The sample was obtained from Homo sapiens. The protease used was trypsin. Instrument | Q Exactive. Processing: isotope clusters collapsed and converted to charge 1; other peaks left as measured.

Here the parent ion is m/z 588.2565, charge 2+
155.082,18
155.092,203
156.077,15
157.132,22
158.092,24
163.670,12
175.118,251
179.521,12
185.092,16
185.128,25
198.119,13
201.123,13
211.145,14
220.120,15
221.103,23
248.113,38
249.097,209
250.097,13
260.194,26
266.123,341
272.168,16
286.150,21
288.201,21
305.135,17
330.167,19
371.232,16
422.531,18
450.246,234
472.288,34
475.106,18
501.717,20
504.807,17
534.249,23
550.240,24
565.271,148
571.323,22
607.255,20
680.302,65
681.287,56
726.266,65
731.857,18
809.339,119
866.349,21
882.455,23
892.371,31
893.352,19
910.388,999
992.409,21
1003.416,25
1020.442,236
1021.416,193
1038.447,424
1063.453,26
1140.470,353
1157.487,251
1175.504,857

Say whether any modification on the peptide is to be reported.
Modifications to report: none.

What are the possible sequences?
HQTEDDFQR - high, 99%

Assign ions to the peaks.
mz,ion
158.09,y1-NH3
175.12,y1
248.11,b2-H2O
249.10,b2-NH3
266.12,b2
286.15,y2-NH3
450.25,y3
565.27,y4
680.30,y5
726.27,b6
809.34,y6
892.37,y7-H2O
893.35,y7-NH3
910.39,y7
1020.44,y8-H2O
1021.42,y8-NH3
1038.45,y8
1175.50,prec

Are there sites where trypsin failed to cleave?
Missed cleavages: none.